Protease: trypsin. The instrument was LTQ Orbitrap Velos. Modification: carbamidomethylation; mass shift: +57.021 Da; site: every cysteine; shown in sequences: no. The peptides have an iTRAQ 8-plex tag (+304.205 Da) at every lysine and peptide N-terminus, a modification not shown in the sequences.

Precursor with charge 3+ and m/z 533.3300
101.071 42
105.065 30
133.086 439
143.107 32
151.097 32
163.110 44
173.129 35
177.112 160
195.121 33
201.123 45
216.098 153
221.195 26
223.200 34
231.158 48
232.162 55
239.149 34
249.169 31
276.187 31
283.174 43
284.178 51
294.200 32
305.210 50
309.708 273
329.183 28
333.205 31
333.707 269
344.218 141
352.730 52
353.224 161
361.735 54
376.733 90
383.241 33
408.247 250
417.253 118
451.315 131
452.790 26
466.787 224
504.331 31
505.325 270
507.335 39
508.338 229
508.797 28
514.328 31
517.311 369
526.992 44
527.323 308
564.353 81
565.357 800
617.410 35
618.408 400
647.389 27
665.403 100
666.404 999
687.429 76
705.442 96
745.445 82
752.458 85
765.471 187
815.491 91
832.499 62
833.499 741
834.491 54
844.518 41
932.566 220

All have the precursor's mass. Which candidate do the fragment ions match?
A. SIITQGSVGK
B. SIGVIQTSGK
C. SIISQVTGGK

C, sequence SIISQVTGGK. Per candidate, the matched b and y ions number 4 for A, 3 for B and 12 for C.

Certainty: 0.99
Peak annotations: 451.315 y(1) | 508.338 y(2) | 565.357 y(3) | 666.404 y(4) | 333.707 y(4)²⁺ | 765.471 y(5) | 383.241 y(5)²⁺ | 505.325 b(2) | 618.408 b(3) | 705.442 b(4) | 833.499 b(5) | 932.566 b(6) | 687.429 b(4)-H2O | 815.491 b(5)-H2O | 527.323 precursor-H2O³⁺ | 173.129 int. IS-CO | 201.123 int. IS | 216.098 int. SQ | 101.071 Imm-Q | 305.210 whole tag